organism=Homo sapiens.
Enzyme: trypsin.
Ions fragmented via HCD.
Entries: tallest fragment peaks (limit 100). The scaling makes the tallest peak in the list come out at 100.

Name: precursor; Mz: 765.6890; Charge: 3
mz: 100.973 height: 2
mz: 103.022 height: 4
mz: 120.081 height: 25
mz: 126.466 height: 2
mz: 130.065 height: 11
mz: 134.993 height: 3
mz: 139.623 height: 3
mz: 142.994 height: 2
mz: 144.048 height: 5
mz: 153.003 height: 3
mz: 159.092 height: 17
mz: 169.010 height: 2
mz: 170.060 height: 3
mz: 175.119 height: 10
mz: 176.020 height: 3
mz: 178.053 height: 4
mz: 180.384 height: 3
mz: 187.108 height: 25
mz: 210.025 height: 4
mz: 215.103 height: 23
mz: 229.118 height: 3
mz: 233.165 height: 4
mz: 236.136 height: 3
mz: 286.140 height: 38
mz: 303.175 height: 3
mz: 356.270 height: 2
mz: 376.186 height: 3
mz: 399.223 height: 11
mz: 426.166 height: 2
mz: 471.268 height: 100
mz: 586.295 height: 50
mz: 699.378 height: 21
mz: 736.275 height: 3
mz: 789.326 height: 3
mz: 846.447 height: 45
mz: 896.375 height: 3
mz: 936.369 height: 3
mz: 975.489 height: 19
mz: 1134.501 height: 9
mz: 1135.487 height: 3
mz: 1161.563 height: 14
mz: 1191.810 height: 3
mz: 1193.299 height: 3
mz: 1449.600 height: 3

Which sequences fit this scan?
DVAIDFSQEEWEFLDPAQR [very high]

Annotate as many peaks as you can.
y4: 471.268
y5: 586.295
y7: 846.447
b3: 286.140
a2: 187.108
imm. F: 120.081
b2: 215.103
y6: 699.378
y8: 975.489
imm. W: 159.092
y9: 1161.563
b4: 399.223
y1: 175.119
b10: 1134.501
int(IDF): 376.186
y4++: 236.136
int(ID): 229.118
y2: 303.175